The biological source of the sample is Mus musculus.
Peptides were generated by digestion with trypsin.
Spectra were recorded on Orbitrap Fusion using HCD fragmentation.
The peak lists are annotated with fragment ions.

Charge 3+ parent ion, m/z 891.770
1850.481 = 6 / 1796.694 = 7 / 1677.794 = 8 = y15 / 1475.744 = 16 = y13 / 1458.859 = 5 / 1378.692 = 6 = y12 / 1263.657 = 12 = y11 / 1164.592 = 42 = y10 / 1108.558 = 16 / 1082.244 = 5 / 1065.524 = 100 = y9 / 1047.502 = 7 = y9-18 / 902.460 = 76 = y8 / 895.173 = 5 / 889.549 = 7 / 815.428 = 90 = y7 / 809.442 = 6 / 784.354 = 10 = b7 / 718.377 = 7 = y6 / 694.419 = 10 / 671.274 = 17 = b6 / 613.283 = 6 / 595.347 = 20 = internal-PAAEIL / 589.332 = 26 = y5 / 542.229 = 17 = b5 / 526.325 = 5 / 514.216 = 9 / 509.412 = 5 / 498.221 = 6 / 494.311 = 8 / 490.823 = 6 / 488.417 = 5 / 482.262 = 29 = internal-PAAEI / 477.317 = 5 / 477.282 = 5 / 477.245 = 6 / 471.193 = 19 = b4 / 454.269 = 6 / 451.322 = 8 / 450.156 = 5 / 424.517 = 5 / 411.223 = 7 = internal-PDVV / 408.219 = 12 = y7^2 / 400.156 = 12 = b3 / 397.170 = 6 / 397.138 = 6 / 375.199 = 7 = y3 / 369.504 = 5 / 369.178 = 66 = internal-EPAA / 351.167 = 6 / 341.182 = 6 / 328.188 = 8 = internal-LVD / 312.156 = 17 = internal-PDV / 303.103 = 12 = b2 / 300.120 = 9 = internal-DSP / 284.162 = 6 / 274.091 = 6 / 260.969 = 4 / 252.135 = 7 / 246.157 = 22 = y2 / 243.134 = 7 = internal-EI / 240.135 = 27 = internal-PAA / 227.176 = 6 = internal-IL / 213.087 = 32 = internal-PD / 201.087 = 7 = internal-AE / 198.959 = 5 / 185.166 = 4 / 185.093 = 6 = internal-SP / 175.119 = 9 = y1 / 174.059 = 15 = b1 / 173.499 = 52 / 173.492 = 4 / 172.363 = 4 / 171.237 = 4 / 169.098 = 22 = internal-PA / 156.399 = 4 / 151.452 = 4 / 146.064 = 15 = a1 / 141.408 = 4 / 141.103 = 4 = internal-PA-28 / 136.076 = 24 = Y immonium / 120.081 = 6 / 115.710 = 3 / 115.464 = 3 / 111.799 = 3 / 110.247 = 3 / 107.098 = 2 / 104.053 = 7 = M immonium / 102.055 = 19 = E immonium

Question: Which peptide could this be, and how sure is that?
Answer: (ac)-MEPAAEILVDSPDVVYSPETIEAR, probability 0.99

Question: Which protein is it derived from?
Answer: Inositol-3-phosphate synthase 1 (Isyna1, Q9JHU9), residues 1 to 24.

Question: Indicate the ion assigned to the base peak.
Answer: The peak at m/z 1065.524 is assigned to y9, which represents the last 9 residues (YSPETIEAR), charge 1+.

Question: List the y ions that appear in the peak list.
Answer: y1, y2, y3, y5, y6, y7, y8, y9, y10, y11, y12, y13 and y15.

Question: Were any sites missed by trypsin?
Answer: No.